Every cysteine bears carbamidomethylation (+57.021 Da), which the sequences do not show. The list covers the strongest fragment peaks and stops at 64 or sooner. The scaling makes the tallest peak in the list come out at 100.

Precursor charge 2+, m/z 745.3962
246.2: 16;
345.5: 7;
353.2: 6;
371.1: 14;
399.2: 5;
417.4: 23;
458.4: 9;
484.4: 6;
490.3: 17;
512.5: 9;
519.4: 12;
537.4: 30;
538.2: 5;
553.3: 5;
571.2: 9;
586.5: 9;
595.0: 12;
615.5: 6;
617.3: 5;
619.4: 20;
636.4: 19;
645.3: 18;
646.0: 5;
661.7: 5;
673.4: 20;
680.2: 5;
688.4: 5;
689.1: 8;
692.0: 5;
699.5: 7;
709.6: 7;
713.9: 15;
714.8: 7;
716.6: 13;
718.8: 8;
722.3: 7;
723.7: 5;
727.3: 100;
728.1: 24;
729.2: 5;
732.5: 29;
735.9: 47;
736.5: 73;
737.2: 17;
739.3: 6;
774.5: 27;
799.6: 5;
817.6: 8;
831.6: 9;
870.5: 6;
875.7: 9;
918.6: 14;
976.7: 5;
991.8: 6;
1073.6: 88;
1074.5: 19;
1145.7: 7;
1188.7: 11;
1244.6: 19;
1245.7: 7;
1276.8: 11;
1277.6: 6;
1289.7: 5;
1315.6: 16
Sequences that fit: {"LSTDPTTTSQLVAR": "high, 99%"}
Chemical formula: C62H108N18O24
Calculated monoisotopic mass: 1488.7784 Da
Error: -0.4 ppm
Explained intensity: 52%
Bond coverage: 13 of 13
Residues the ladder does not order: none
Fragment matches:
246.2: 16 = y2;
345.5: 7 = y3;
353.2: 6 = unknown;
371.1: 14 = unknown;
399.2: 5 = b4-H2O;
417.4: 23 = b4;
458.4: 9 = y4;
484.4: 6 = unknown;
490.3: 17 = unknown;
512.5: 9 = unknown;
519.4: 12 = unknown;
537.4: 30 = y10++;
538.2: 5 = unknown;
553.3: 5 = unknown;
571.2: 9 = unknown;
586.5: 9 = y5;
595.0: 12 = y11++;
615.5: 6 = b6;
617.3: 5 = unknown;
619.4: 20 = unknown;
636.4: 19 = y12-H2O++;
645.3: 18 = y12++;
646.0: 5 = unknown;
661.7: 5 = unknown;
673.4: 20 = y6;
680.2: 5 = unknown;
688.4: 5 = a7;
689.1: 8 = y13++;
692.0: 5 = unknown;
699.5: 7 = unknown;
709.6: 7 = unknown;
713.9: 15 = unknown;
714.8: 7 = unknown;
716.6: 13 = b7;
718.8: 8 = unknown;
722.3: 7 = unknown;
723.7: 5 = unknown;
727.3: 100 = unknown;
728.1: 24 = unknown;
729.2: 5 = unknown;
732.5: 29 = unknown;
735.9: 47 = unknown;
736.5: 73 = parent-H2O++;
737.2: 17 = unknown;
739.3: 6 = unknown;
774.5: 27 = y7;
799.6: 5 = b8-H2O;
817.6: 8 = b8;
831.6: 9 = unknown;
870.5: 6 = unknown;
875.7: 9 = y8;
918.6: 14 = unknown;
976.7: 5 = y9;
991.8: 6 = unknown;
1073.6: 88 = y10;
1074.5: 19 = y10 isotope;
1145.7: 7 = b11;
1188.7: 11 = y11;
1244.6: 19 = b12;
1245.7: 7 = b12 isotope;
1276.8: 11 = unknown;
1277.6: 6 = unknown;
1289.7: 5 = y12;
1315.6: 16 = b13

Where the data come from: Sample conditions: organism: Glycine max. The proteins had been digested by trypsin. Instrument | LTQ Orbitrap. Fragment m/z values are accurate only to about 0.5.